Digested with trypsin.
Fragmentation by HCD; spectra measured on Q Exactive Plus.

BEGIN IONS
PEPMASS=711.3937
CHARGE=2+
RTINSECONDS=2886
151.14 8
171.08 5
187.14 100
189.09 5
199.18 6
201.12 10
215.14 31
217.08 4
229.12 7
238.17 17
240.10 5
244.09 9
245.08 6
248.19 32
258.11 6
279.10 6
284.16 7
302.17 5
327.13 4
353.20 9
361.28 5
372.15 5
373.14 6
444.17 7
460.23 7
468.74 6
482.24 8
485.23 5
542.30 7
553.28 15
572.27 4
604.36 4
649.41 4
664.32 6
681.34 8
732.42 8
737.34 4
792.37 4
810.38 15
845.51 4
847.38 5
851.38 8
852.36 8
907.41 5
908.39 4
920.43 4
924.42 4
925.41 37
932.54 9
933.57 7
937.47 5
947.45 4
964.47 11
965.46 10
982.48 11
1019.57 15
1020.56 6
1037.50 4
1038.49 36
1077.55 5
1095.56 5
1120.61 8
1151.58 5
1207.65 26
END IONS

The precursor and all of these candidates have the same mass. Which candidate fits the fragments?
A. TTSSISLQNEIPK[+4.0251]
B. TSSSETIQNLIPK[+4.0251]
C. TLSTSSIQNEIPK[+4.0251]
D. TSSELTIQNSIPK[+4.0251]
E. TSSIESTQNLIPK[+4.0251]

Candidate C, TLSTSSIQNEIPK[+4.0251].

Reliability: 0.99
Assignments: 151.14 [y1] | 187.14 [a2] | 215.14 [b2] | 248.19 [y2] | 284.16 [b3-H2O] | 302.17 [b3] | 361.28 [y3] | 372.15 [int QNE] | 485.23 [int IQNE] | 604.36 [y5] | 732.42 [y6] | 845.51 [y7] | 932.54 [y8] | 1019.57 [y9] | 1120.61 [y10] | 1207.65 [y11]